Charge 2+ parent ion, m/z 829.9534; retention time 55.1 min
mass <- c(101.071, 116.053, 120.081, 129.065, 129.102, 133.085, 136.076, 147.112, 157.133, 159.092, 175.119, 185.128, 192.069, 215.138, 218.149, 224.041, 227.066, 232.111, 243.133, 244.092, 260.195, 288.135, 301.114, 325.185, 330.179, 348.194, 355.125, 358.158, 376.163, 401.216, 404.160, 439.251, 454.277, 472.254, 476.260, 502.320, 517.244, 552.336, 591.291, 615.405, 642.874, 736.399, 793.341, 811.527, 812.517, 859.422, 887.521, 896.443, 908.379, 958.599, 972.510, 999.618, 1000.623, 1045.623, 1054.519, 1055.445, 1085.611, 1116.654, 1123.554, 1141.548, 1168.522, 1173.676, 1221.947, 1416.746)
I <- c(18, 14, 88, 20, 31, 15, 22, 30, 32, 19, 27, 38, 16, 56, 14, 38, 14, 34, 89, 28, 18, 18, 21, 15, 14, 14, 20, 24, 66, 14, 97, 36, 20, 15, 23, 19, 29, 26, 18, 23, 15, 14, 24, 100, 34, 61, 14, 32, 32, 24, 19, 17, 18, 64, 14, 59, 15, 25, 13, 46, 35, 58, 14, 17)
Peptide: IEDQGASFPVIEILK
Confidence: near certain, 99%
Molecular formula: C76H123N17O24 | Mass error: -0.3 ppm | Intensity explained: 40% | Bond coverage: 11 of 14 | Measured neutral mass: 1657.892 Da | Order not shown by the fragments: I1-E2, P9-V10, E12-I13
Matched peaks: 147.112: y_1+; 260.195: y_2+; 502.320: y_4+; 615.405: y_5+; 811.527: y_7+; 958.599: y_8+; 1045.623: y_9+; 1116.654: y_10+; 1173.676: y_11+; 1416.746: y_13+; 243.133: b_2+; 358.158: b_3+; 129.102: y_1-H2O+; 215.138: a_2+; 301.114: internal DQG; 439.251: internal PVIE; 552.336: internal PVIEI; 101.071: imm Q; 120.081: imm F

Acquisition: Protein digestion was performed with trypsin. Measured on Q Exactive HF.